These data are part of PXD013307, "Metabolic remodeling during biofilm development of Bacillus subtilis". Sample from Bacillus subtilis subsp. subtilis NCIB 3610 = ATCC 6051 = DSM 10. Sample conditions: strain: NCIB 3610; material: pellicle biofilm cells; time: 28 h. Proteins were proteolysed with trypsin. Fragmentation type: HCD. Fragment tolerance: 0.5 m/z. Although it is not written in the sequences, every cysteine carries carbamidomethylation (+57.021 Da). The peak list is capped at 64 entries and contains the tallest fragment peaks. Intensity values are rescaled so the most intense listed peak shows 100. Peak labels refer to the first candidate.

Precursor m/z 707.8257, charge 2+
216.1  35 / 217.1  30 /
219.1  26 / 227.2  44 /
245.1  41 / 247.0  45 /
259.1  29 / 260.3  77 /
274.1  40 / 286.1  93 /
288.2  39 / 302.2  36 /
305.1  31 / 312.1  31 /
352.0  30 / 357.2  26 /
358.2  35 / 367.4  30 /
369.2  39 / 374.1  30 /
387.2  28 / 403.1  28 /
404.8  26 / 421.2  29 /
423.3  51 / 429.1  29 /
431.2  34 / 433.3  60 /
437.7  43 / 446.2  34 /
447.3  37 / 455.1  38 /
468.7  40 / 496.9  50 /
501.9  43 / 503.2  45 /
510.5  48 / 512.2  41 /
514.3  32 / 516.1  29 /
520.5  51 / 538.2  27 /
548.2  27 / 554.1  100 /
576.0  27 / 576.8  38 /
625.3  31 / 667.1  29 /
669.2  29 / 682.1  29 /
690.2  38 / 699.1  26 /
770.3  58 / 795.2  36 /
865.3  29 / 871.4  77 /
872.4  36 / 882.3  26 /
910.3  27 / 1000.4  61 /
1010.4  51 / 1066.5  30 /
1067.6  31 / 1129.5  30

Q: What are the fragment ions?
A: 260.3 = y2; 423.3 = y3; 669.2 = y5; 770.3 = y6; 871.4 = y7; 1000.4 = y8; 1129.5 = y9; 286.1 = b3; 387.2 = a4; 516.1 = a5; 872.4 = y7 M+1

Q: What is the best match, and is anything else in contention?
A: {"IGDEETTDMYLK": "secure, 99%"}